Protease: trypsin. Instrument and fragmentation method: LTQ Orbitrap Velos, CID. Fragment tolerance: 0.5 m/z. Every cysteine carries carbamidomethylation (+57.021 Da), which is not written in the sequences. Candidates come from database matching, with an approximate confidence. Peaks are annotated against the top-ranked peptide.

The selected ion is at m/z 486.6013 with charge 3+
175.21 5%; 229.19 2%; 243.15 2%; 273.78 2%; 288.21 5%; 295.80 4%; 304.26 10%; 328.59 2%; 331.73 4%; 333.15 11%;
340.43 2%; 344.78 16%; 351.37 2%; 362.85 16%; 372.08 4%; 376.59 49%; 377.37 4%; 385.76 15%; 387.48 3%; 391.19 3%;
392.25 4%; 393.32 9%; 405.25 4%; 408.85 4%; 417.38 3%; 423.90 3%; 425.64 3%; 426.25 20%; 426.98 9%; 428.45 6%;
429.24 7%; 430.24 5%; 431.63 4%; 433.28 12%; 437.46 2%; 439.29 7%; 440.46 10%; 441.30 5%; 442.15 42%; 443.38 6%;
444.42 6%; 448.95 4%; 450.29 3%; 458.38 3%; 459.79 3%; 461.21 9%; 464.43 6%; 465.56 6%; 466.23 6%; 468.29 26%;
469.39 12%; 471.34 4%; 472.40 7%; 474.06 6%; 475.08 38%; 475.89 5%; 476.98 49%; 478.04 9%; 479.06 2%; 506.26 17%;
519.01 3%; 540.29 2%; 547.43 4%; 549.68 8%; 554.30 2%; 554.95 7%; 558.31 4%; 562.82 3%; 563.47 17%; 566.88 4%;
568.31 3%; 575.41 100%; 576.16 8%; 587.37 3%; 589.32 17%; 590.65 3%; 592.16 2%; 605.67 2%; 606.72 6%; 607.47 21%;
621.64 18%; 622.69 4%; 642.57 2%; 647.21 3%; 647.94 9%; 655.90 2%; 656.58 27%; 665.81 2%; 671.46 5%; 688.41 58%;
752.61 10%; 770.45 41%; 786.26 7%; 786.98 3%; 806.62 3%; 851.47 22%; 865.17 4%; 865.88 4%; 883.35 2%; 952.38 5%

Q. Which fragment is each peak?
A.
| m/z | ion |
|---|---|
| 333.15 | y2 +WK |
| 461.21 | y3 +Q |
| 575.41 | y4 +N |
| 688.41 | y5 +I |
| 344.78 | y5 2+ |
| 851.47 | y6 +Y |
| 426.25 | y6 2+ |
| 476.98 | y7 2+ +T |
| 393.32 | b4 |
| 506.26 | b5 +L |
| 607.47 | b6 +T |
| 304.26 | b6 2+ |
| 770.45 | b7 +Y |
| 385.76 | b7 2+ |
| 442.15 | b8 2+ +I |
| 563.47 | b10 2+ +NQ |
| 656.58 | b11 2+ +W |
| 433.28 | b8-H2O 2+ |

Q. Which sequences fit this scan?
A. HAAILTYINQWK
Estimated confidence: 99%
Runners-up: none in contention

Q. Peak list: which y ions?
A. y2, y3, y4, y5, y6 and y7.

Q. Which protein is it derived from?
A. Phosphorylcholine phosphatase (HYQ45_009646, A0A8I2ZHZ7), residues 298 to 309 (other genes whose proteins hold it: 1).

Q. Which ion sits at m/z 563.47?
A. Peak at m/z 563.47, assigned b10 2+: the first 10 residues (HAAILTYINQ), charge 2+.

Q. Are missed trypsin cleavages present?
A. Count: 0.